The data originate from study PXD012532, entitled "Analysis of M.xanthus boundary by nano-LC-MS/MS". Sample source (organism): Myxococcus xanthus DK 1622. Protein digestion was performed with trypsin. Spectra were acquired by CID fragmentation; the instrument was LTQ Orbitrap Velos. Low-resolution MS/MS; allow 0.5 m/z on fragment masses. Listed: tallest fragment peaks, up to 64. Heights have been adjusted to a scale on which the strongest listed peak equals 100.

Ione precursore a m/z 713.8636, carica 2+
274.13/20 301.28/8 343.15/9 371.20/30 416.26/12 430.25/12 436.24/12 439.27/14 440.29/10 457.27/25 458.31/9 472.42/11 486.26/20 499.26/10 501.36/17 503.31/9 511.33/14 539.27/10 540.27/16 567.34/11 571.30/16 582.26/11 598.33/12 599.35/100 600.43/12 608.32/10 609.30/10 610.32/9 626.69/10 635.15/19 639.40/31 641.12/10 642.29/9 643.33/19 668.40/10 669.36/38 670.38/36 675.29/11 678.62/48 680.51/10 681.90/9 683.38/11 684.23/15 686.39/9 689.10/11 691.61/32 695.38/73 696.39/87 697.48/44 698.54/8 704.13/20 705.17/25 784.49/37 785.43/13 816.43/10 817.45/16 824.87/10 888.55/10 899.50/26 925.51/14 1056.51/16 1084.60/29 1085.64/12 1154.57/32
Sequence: SAALGQDPNTTPVR
How sure: very high, 99%
Close rivals: none found
Matched intensity: 31%
Bonds covered: 7 of 13
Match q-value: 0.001
From protein: CBS domain protein (MXAN_2351, Q1D9V2)
Taxon: Myxococcus xanthus
Order not shown by the fragments: S1-A3, G5-Q6, P8-T10, V13-R14
Labelled peaks:
599.35 y11^2
669.36 y6-18
784.49 y7
371.20 y3
1084.60 y10
899.50 y8
705.17 precursor-18^2
274.13 y2
643.33 b7
1056.51 b11
511.33 b6-17
785.43 y7 iso1
1085.64 y10 iso1
472.42 y4
343.15 b4